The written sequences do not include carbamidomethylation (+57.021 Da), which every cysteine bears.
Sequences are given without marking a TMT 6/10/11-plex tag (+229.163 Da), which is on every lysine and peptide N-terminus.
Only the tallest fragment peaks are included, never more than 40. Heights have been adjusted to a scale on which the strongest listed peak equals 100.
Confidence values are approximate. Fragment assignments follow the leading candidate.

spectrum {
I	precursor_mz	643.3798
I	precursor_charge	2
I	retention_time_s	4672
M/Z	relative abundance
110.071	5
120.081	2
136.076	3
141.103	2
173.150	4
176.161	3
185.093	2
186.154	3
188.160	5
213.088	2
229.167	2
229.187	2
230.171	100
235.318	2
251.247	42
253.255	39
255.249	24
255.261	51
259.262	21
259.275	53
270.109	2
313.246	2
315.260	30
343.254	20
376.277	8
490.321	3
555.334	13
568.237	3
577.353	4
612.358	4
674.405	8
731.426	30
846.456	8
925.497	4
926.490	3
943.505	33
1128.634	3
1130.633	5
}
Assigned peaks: y1+ +K = 376.277; y2+ +N = 490.321; y3+ +S = 577.353; y4+ +P = 674.405; y5+ +G = 731.426; y6+ +D = 846.456; y7+ +P = 943.505; b1+ +L = 343.254; b3+ +PD = 555.334; b4+ +G = 612.358; y7-H2O+ = 925.497; y7-NH3+ = 926.490; a1+ = 315.260; int(PDG) = 270.109; int(PDGPSN) = 568.237; whole tag = 230.171
Candidate peptides:
#1 LPDGPSNK, 0.99
Calculated mass: 1284.7443 Da; Error: +0.5 ppm; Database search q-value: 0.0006; Measured neutral mass: 1284.745 Da; Stretches of unproven order: none

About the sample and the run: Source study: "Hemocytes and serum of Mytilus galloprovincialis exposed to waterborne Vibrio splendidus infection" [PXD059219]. Organism(s): Mytilus galloprovincialis. Peptides were generated by digestion with trypsin. Instrument = LTQ Orbitrap Elite.